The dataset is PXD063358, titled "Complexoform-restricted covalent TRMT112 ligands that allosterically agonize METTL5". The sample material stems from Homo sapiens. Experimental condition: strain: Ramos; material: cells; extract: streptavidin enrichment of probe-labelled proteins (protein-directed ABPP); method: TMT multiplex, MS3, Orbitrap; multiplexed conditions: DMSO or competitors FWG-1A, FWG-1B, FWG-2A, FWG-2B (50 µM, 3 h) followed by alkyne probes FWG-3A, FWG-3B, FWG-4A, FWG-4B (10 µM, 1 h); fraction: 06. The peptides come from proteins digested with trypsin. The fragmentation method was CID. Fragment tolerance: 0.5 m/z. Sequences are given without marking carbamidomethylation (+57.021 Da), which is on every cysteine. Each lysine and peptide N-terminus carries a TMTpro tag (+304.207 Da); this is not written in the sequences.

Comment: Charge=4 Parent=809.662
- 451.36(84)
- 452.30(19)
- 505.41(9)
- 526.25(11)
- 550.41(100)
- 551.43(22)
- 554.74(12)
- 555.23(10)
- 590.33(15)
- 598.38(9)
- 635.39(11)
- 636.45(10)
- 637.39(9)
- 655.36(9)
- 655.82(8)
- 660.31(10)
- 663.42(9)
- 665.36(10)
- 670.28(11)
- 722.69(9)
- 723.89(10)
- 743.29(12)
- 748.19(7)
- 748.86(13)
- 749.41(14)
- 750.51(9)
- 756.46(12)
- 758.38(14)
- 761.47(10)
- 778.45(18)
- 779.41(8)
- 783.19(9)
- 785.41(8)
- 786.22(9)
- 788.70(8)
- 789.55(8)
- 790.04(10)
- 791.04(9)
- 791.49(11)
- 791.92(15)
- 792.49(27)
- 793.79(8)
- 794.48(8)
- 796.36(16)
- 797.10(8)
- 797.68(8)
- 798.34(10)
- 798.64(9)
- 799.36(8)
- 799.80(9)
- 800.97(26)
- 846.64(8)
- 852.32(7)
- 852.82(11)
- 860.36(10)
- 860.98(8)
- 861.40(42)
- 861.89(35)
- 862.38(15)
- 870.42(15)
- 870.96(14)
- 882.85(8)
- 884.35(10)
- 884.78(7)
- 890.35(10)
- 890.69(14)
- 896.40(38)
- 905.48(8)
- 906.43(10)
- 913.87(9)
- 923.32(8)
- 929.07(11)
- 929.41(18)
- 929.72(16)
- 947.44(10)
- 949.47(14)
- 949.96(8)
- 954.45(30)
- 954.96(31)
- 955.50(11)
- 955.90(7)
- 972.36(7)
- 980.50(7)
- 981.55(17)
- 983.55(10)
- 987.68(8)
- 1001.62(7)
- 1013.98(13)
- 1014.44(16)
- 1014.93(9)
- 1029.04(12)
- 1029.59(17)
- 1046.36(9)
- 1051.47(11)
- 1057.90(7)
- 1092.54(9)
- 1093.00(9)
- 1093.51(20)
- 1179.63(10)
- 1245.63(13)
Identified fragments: {"y2": 550.41, "y1": 451.36, "b14-18^2+": 861.40, "b16-18^2+": 954.45, "y2 13C": 551.43, "y1 13C": 452.30, "b4": 778.45, "b14^2+": 870.42, "b17^2+": 1013.98, "y16^2+": 1029.04, "b7": 1051.47, "b9": 1179.63, "b3": 665.36, "y3": 663.42, "y18^2+": 1093.00, "b2": 505.41, "y5-18": 846.64, "b4 13C": 779.41, "b6": 980.50}
Best hit: TVCISDAGACGETLSVTSEENSLVK
Probability: 99%
PTMs: only the fixed ones
Theoretical neutral mass: 3234.6245 Da
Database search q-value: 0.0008
Species: Homo sapiens
Precursor neutral mass: 3234.619 Da